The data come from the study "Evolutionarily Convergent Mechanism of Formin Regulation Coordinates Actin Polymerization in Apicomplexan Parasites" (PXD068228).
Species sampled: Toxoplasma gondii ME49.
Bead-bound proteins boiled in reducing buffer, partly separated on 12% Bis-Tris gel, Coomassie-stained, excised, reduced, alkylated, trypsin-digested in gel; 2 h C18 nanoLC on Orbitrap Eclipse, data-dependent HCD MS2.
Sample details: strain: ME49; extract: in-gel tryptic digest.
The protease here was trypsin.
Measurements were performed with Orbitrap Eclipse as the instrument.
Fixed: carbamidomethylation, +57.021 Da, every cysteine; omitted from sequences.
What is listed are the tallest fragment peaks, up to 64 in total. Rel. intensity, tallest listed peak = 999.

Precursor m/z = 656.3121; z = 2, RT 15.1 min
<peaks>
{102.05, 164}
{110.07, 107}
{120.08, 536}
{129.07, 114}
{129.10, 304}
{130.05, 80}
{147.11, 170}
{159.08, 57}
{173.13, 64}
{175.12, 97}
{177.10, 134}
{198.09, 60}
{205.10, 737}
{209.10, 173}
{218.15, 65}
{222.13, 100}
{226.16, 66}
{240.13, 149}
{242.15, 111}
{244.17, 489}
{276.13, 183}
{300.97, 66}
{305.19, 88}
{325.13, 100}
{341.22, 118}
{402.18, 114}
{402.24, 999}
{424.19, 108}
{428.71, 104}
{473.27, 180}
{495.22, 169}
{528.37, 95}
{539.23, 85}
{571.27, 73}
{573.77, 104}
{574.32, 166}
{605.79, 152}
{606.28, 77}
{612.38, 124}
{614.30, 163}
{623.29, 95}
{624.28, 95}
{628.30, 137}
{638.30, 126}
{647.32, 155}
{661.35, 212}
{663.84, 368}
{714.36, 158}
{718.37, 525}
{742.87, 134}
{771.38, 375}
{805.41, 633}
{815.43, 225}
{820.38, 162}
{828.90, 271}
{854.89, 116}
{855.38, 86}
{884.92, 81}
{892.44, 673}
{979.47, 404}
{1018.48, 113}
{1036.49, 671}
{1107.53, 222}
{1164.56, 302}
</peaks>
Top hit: FGAGSSSGSTAPSAK
Assignment confidence: secure, 99%
PTMs: none; Monoisotopic mass: 1310.6103 Da; Mass error: -0.5 ppm; Explained intensity: 58%; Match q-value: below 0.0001; Organism: Toxoplasma gondii; Measured neutral mass: 1310.610 Da
Peak assignments:
mz,ion
402.24,y4
205.10,b2
892.44,y10
1036.49,y12
805.41,y9
120.08,immonium F
718.37,y8
979.47,y11
129.10,y1-H2O
1164.56,y14
1107.53,y13
661.35,y7
276.13,b3
473.27,y5
147.11,y1
574.32,y6
177.10,a2
402.18,b5-H2O
129.07,internal GA
1018.48,y12-H2O
573.77,y14-H2O²⁺
305.19,y3
218.15,y2
159.08,internal SA